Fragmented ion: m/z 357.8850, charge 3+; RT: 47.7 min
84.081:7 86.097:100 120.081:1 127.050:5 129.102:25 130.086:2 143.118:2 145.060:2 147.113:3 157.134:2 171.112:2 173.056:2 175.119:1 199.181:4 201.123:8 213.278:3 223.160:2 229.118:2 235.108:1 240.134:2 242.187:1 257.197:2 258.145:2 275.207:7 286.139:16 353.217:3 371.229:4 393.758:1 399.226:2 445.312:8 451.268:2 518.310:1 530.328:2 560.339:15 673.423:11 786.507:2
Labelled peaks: 84.081 (imm K-NH3); 86.097 (imm L/I); 129.102 (y1-H2O+); 130.086 (y1-NH3+); 143.118 (a2+); 145.060 (int(GD-CO)); 147.113 (y1+); 171.112 (b2+); 173.056 (int(GD)); 201.123 (int(DL-CO)); 223.160 (y4++); 229.118 (int(DL)); 242.187 (int(LK)); 257.197 (y2-H2O+); 258.145 (a3+); 275.207 (y2+); 286.139 (b3+); 371.229 (a4+); 393.758 (y7++); 399.226 (b4+); 445.312 (y4+); 451.268 (y8++); 560.339 (y5+); 673.423 (y6+); 786.507 (y7+)
Sequence: IGDLIDGLKK (prob. 99%)
Mods: none | Mass error: -0.4 ppm | Matched intensity: 90% | Bond coverage: 7 of 9 | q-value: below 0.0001 | Organism: Dreissena polymorpha | Order not fixed by the main ion series: I1-G2, G7-L8

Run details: In terms of species, the sample is from Dreissena polymorpha. Digestion of the proteins employed trypsin. What were the spectra measured on? Q Exactive.